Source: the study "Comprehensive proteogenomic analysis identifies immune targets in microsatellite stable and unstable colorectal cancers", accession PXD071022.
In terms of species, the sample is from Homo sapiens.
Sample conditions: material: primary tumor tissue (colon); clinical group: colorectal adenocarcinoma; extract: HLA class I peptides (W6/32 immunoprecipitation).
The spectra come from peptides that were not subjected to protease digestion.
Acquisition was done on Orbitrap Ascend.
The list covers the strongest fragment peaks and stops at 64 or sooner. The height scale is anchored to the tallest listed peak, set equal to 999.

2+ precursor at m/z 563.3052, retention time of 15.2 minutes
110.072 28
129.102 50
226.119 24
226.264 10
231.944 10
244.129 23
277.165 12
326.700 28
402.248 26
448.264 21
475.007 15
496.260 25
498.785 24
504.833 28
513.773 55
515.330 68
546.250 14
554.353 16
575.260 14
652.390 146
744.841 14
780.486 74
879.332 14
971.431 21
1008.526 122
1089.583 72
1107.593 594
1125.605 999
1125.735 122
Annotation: 402.248 (y3), 515.330 (y4), 652.390 (y5), 326.700 (y5²⁺), 780.486 (y6), 448.264 (y7²⁺), 498.785 (y8²⁺), 1008.526 (b8), 1125.605 (p), 110.072 (immonium H)
Top hit: ETDKHLQRV, 0.99
PTMs: none
Error: +1.8 ppm
Share of listed intensity explained: 58%
Backbone bonds with an ion: 7 of 8
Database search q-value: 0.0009
Protein: Protein TALPID3 (KIAA0586, Q9BVV6)
Position in protein: 201-209
Protein's organism: Homo sapiens
Measured neutral mass: 1124.596 Da